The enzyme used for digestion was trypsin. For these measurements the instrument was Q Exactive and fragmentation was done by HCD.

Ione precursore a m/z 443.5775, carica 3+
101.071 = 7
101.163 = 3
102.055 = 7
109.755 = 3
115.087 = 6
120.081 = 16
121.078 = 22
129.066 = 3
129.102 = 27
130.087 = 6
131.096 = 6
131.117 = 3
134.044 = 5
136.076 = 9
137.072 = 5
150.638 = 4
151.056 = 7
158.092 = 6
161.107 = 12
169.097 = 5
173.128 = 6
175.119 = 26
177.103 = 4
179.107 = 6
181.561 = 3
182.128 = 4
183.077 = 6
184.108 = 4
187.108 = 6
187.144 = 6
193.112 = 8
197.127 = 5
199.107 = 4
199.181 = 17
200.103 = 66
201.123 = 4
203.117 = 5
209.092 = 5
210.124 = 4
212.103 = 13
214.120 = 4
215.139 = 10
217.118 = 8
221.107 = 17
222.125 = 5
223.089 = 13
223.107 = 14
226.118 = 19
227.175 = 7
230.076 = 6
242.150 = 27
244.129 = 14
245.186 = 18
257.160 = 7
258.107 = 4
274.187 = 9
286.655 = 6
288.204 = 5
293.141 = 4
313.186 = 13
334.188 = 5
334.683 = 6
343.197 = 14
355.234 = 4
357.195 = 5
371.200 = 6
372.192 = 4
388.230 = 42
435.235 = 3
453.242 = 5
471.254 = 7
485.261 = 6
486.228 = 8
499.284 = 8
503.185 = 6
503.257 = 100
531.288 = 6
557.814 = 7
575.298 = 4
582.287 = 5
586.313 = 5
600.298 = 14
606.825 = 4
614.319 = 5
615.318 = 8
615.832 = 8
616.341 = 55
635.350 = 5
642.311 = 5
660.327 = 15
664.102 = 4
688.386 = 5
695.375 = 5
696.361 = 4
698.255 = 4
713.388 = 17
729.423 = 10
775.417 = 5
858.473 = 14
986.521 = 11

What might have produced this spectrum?
VDKQELIDNVR
Certainty: 0.99

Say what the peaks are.
- 101.071: imm(Q)
- 102.055: imm(E)
- 158.092: y1-NH3
- 175.119: y1
- 187.108: a2
- 257.160: y2-NH3
- 274.187: y2
- 343.197: b3
- 357.195: b6++
- 371.200: y3-NH3
- 388.230: y3
- 453.242: b4-H2O
- 471.254: b4
- 486.228: y4-NH3
- 499.284: KQEL internal
- 503.257: y4
- 557.814: y9++
- 582.287: b5-H2O
- 600.298: b5
- 616.341: y5
- 695.375: b6-H2O
- 696.361: b6-NH3
- 713.388: b6
- 729.423: y6
- 858.473: y7
- 986.521: y8

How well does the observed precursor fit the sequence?
Against the calculated m/z of 443.5771, the error is +0.8 ppm.

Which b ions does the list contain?
b3, b4, b5 and b6.

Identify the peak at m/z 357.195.
At m/z 357.195: b6++, corresponding to the first 6 residues (VDKQEL), charge 2+.